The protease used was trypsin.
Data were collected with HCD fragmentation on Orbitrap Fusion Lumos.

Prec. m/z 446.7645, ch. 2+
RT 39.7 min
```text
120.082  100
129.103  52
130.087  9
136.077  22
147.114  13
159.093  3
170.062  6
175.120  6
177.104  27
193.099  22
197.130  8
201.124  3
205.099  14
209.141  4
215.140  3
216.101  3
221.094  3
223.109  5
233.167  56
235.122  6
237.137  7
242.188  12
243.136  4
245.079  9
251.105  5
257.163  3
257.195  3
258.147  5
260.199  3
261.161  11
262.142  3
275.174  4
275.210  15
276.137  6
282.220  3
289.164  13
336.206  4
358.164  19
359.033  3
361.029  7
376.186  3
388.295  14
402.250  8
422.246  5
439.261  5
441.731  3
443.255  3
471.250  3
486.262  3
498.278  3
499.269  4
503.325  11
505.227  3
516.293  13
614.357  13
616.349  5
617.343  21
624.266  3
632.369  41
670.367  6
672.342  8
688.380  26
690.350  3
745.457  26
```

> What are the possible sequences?
FLEDLKK
How sure: confident, 98%

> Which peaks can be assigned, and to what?
120.082	immonium F
129.103	y1-H2O
130.087	y1-NH3
147.114	y1
215.140	internal LE-CO
233.167	a2
242.188	internal LK
243.136	internal LE
245.079	internal ED
261.161	b2
275.210	y2
358.164	internal LED
388.295	y3
471.250	internal LEDL
486.262	internal EDLK
503.325	y4
505.227	b4
614.357	y5-H2O
632.369	y5
745.457	y6

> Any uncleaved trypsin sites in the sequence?
1: after K6.